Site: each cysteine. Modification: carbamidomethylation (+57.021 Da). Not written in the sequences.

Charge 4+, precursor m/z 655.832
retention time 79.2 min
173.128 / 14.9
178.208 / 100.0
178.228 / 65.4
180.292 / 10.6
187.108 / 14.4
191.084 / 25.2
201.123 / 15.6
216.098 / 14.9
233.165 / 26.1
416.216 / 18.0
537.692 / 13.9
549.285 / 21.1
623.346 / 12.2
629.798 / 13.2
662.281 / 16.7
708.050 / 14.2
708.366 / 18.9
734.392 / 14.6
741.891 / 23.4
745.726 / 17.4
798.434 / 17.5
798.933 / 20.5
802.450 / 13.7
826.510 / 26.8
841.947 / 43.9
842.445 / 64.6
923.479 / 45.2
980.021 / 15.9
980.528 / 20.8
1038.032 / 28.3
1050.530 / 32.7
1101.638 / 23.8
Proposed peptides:
#1 SMGGTLDLYSIDEHFQPKQIVK(+114.04)	low, 60%
#2 SMGGTLDLYSIDEHFQPK(+114.04)QIVK	very low, 25%
Source protein: Prolyl 3-hydroxylase OGFOD1 (OGFOD1, Q8N543); Location: 177-198; Organism: Homo sapiens
Interpreted peaks for the leading candidate:
191.08 a2
216.10 int GGT
662.28 b7
741.89 y11(2+)
798.43 y12(2+)
798.93 y12(2+)+i
826.51 y6
841.95 y13(2+)
842.45 y13(2+)+i
923.48 y14(2+)
980.02 y15(2+)
980.53 y15(2+)+i
1101.64 y8

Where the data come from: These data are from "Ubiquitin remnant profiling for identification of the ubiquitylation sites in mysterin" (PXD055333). The sample was taken from Homo sapiens. Sample details: strain: HEK293T; material: cells; genotype: mysterin RING finger mutant (H4014N) overexpression; extract: K-ε-GG ubiquitin remnant peptide enrichment. The sample was digested using trypsin. The measurements used Orbitrap Fusion Lumos as the mass spectrometer and HCD for fragmentation.